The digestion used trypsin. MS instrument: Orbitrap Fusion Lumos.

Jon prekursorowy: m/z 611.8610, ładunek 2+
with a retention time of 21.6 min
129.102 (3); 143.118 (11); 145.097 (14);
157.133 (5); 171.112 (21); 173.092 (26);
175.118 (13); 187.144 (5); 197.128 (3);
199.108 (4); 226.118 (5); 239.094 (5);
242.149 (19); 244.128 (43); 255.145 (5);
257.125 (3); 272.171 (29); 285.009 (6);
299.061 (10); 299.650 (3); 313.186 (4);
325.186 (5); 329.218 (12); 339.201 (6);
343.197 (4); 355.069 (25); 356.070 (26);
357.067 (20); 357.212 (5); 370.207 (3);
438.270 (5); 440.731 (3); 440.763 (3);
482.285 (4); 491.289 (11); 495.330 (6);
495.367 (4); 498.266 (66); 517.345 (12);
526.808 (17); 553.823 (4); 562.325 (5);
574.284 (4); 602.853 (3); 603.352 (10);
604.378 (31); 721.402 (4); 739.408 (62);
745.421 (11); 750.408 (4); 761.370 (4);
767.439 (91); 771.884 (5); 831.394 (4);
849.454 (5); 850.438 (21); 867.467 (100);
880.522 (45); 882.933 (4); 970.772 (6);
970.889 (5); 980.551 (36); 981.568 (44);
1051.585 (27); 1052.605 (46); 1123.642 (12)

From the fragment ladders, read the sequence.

From precursor m/z 611.8610 and charge 2+, the neutral mass comes to 1221.707 Da.

y ions: C-terminus first, starting mass water plus a proton (19.018):
y1 175.118: +156.100 = R
y 517.345: +342.227 = a gap that this step does not resolve
y 604.378: +87.033 = S
y 767.439: +163.061 = Y
y 880.522: +113.083 = L/I
y 981.568: +101.046 = T
y 1052.605: +71.037 = A
y 1123.642: +71.037 = A
Going from the last y ion to the whole peptide (MH+): 99.07 = V

b series from the N-terminal end, starting value H+ (1.007):
b2 171.112: +170.105 = a mass that would fit A + V, or G + L/I
b3 242.149: +71.037 = A
b4 343.197: +101.048 = T

Result: VAATLYS<342.227>R, incomplete where a mass is shown. Any L could be I.

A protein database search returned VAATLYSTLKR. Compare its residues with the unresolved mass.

342.227 Da is TLK, whose residues add up to 342.227.
The whole peptide comes to 1221.708 Da, against 1221.707 measured.

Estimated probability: 0.99
Peak labels: 143.118 -> a2 | 171.112 -> b2 | 175.118 -> y1 | 242.149 -> b3 | 325.186 -> b4-H2O | 343.197 -> b4 | 438.270 -> b5-H2O | 440.763 -> y7²⁺ | 482.285 -> y8-H2O²⁺ | 491.289 -> y8²⁺ | 517.345 -> y4 | 526.808 -> y9²⁺ | 562.325 -> y10²⁺ | 602.853 -> precursor-H2O²⁺ | 603.352 -> precursor-NH3²⁺ | 604.378 -> y5 | 750.408 -> y6-NH3 | 767.439 -> y6 | 880.522 -> y7 | 981.568 -> y8 | 1052.605 -> y9 | 1123.642 -> y10
Further peaks fit a co-eluting peptide: TAAIQQLPEPR, charge 2, m/z 612.34; its peaks: 173.092 -> b2 | 244.128 -> b3 | 272.171 -> y2 | 357.212 -> b4 | 498.266 -> y4 | 739.408 -> y6 | 867.467 -> y7 | 980.551 -> y8 | 1051.585 -> y9